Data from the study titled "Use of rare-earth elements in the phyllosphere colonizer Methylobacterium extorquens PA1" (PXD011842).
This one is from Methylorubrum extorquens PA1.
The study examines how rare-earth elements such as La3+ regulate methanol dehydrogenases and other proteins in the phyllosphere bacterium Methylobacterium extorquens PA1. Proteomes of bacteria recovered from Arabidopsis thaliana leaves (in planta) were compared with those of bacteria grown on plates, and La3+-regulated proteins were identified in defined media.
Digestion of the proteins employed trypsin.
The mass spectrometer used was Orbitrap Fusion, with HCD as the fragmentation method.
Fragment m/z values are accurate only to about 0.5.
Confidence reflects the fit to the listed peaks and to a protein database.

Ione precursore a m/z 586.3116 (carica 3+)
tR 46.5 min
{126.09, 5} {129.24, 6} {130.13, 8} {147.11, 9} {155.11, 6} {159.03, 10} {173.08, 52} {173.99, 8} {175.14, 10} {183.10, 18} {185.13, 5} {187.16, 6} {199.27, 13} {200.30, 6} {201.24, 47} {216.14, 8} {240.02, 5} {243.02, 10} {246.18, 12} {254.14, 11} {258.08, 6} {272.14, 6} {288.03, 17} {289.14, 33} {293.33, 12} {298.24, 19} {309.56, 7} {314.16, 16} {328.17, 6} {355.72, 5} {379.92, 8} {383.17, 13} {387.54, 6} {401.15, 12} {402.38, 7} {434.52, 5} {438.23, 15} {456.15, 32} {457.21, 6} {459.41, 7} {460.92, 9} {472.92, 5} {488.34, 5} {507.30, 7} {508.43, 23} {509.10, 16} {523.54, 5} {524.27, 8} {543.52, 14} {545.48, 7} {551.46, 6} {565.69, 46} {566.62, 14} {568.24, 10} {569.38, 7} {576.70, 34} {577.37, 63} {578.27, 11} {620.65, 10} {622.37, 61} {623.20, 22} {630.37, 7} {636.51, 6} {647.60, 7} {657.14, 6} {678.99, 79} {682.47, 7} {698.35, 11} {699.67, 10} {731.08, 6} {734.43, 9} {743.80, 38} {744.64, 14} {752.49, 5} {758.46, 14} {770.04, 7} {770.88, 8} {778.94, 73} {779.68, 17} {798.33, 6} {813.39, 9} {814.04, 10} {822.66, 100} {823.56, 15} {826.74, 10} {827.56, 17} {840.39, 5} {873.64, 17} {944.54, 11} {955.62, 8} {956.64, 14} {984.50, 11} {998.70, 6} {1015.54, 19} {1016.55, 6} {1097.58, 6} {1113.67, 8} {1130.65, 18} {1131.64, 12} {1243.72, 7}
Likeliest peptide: LSAELLDAAN[+0.9840]NRGNAVK [high]
Modifications: deamidation on N10 | Share of listed intensity explained: 49% | Bonds covered: 14 of 16 | Protein: Small ribosomal subunit protein uS7 (rpsG, A9W4P7) | Species: Methylorubrum extorquens | Order taken from the database: G13-A15
Ion assignments: 822.66 y16^2+, 678.99 y13^2+, 778.94 y15^2+, 622.37 y12^2+, 173.08 a2, 201.24 b2, 565.69 y11^2+, 743.80 y14^2+, 508.43 y10^2+, 1015.54 y10, 1130.65 y11, 183.10 b2-18, 873.64 y8, 758.46 y7, 401.15 b4, 1131.64 y11 M+1, 246.18 y2, 944.54 y9, 254.14 b3-18, 813.39 b8, 147.11 y1, 1113.67 b11, 130.13 y1-17, 379.92 y7^2+, 1243.72 y12, 1016.55 y10 M+1, 272.14 b3, 129.24 y1-18, 472.92 y9^2+, 488.34 y5